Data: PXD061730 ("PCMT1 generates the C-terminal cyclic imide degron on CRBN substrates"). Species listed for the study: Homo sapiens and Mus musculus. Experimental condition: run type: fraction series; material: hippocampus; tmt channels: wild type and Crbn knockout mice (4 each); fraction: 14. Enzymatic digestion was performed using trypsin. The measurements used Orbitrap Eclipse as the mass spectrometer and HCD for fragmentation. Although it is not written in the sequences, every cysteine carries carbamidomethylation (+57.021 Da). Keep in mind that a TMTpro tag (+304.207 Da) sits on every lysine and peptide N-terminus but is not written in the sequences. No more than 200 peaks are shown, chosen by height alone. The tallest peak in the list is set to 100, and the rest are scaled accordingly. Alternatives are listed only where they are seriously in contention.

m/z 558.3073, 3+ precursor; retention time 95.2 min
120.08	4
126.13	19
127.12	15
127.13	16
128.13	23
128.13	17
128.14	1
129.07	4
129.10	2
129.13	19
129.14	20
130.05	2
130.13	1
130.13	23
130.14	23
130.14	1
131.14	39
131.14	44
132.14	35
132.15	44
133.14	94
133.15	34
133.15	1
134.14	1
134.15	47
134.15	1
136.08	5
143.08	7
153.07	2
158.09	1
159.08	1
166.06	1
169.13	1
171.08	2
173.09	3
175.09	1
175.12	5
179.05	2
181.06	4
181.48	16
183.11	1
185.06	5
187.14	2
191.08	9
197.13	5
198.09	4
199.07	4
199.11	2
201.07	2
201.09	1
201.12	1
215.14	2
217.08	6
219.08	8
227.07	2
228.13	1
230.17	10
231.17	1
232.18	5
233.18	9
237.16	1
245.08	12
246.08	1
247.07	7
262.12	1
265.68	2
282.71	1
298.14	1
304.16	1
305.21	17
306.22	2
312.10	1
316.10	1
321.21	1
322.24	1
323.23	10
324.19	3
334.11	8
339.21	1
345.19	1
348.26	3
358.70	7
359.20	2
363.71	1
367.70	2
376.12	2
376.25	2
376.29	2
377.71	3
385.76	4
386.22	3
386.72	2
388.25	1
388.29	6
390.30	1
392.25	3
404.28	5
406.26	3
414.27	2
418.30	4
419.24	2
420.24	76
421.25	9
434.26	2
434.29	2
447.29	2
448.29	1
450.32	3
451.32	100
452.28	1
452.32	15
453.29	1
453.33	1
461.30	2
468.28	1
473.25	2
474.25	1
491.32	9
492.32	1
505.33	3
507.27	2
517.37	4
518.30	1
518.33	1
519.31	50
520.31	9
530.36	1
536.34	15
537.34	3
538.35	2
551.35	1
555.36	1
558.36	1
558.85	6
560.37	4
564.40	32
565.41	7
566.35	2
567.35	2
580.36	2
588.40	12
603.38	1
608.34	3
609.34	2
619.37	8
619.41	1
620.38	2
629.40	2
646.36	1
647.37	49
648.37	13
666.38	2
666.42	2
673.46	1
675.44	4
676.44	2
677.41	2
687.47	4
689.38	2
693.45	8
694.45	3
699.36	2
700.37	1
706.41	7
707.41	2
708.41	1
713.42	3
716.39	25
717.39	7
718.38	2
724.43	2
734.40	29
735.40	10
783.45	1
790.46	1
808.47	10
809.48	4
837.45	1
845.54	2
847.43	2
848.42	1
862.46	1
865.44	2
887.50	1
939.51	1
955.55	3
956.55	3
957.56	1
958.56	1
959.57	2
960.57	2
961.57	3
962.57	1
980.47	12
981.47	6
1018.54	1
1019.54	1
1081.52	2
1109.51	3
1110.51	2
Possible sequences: {"DVQSMDELK": "99%"}
PTMs: only the fixed ones
Elemental formula: C59[13C]14H123N13[15N]4O24S
Calculated monoisotopic mass: 1671.8999 Da
Share of listed intensity explained: 77%
Labelled peaks:
  451.32 y1
  133.14 reporter
  420.24 b1
  519.31 b2
  647.37 b3
  134.15 reporter
  132.15 reporter
  131.14 reporter
  131.14 reporter
  132.14 reporter
  133.15 reporter
  564.40 y2
  734.40 b4
  716.39 b4-H2O
  130.14 reporter
  130.13 reporter
  128.13 reporter
  129.14 reporter
  126.13 reporter
  129.13 reporter
  128.13 reporter
  305.21 tag ion
  127.13 reporter
  452.32 y1 M+1
  127.12 reporter
  648.37 b3 M+1
  980.47 b6
  245.08 int. DE
  735.40 b4 M+1
  808.47 y4
  491.32 a2
  421.25 b1 M+1
  520.31 b2 M+1
  191.08 int. SM-CO
  334.11 int. SMD
  619.37 a3
  693.45 y3
  219.08 int. SM
  717.39 b4-H2O M+1
  565.41 y2 M+1
  247.07 int. MD
  706.41 a4
  217.08 int. DE-CO
  981.47 b6 M+1
  809.48 y4 M+1
  675.44 y3-H2O
  392.25 a1
  1109.51 b7
  694.45 y3 M+1
  707.41 a4 M+1
  1110.51 b7 M+1
  620.38 a3 M+1
  865.44 b5
  306.22 tag ion M+1
  847.43 b5-H2O
  1081.52 a7
  376.12 int. MDE
  676.44 y3-H2O M+1
  434.29 y1-NH3
  201.07 int. SM-H2O
  227.07 int. DE-H2O
  246.08 int. DE M+1
  492.32 a2 M+1
  228.13 int. VQ
  837.45 a5
  282.71 y2^2+
  130.14 reporter
  939.51 y5
  453.33 y1 M+2
  848.42 b5-NH3
  130.13 reporter
  133.15 reporter
  134.14 reporter
  708.41 a4 M+2
  790.46 y4-H2O
  128.14 reporter
  134.15 reporter
  316.10 int. SMD-H2O